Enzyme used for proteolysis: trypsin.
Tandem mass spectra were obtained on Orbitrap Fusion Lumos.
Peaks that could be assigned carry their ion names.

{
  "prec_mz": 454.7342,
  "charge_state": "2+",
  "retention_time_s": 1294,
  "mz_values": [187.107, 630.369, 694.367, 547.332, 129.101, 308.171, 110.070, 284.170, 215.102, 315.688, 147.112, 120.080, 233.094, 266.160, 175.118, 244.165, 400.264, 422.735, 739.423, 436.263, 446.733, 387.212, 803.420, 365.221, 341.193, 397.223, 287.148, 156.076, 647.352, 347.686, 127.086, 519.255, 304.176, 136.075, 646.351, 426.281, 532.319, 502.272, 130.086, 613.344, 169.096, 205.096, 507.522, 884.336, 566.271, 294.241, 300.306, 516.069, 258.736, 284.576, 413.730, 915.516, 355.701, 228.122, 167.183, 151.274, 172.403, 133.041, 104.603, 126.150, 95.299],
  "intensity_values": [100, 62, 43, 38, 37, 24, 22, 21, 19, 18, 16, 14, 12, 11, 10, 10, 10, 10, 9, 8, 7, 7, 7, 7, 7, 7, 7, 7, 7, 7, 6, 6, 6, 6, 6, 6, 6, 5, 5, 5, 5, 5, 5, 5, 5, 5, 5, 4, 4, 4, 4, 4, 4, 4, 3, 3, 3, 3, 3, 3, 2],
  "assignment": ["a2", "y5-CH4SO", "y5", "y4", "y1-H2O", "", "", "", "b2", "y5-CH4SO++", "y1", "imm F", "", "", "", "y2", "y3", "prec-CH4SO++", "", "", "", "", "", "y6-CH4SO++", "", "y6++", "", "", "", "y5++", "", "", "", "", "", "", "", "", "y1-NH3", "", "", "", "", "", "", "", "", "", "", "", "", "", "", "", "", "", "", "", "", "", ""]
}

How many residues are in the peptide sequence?
The peptide is 7 residues long.

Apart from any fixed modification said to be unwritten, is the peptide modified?
Yes, record oxidation on M3.

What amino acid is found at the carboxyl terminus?
Lysine, K.

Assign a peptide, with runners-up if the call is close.
  DVM[Oxidation]FRPK, probability 99%

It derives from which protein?
GMP reductase (guaC, A5FEF2), residues 13 to 19.

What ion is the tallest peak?
Identity of m/z 187.107: a2 - the first 2 residues (DV), charge 1+, minus CO.

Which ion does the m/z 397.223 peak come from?
The signal at m/z 397.223 is annotated y6++: the last 6 residues (VMFRPK), charge 2+.